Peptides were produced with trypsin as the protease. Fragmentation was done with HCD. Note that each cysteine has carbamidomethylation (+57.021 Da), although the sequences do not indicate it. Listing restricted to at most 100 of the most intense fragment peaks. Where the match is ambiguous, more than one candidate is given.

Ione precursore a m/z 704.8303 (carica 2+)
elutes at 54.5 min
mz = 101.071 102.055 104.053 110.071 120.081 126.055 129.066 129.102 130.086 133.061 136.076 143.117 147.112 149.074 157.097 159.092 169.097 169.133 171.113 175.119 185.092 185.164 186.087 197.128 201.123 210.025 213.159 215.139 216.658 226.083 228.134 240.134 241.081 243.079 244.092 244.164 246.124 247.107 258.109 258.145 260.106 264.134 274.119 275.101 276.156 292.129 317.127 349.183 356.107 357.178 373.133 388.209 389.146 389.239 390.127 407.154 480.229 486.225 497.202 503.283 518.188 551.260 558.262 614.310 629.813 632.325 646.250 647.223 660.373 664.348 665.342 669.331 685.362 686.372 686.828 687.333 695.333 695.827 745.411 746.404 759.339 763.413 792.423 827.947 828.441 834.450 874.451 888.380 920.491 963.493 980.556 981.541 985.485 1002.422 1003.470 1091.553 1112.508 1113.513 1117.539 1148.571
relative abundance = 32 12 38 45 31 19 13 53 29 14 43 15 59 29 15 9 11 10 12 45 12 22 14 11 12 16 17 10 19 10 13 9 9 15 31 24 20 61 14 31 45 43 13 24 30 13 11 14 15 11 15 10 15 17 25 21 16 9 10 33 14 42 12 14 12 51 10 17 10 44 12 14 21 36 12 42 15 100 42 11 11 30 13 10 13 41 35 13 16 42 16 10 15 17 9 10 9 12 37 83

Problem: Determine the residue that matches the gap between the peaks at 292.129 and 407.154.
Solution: A difference of 115.025 is observed; it matches aspartate (D), residue mass 115.027.

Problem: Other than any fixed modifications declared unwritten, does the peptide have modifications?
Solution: No, nothing to report.

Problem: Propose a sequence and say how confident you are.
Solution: QYDQEIENLEK
Probability correct: 0.99

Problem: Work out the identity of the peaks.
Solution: 695.827 is precursor-H2O++, 147.112 is y(1), 129.102 is y(1)-H2O, 632.325 is y(5), 136.076 is imm Y, 264.134 is a(2), 745.411 is y(6), 1117.539 is y(9), 874.451 is y(7), 503.283 is y(4), 101.071 is a(1), 258.145 is y(2)-H2O, 276.156 is y(2), 130.086 is y(1)-NH3, 390.127 is b(3)-NH3, 275.101 is b(2)-NH3, 407.154 is b(3), 1002.422 is b(8)-H2O, 647.223 is b(5)-NH3, 389.239 is y(3), 985.485 is y(8)-NH3, 373.133 is DQE internal, 389.146 is b(3)-H2O, 518.188 is b(4)-NH3, 614.310 is y(5)-H2O, 888.380 is b(7)-H2O, 292.129 is b(2), 274.119 is b(2)-H2O, 102.055 is imm E, 759.339 is b(6)-H2O, 357.178 is IEN internal, 646.250 is b(5)-H2O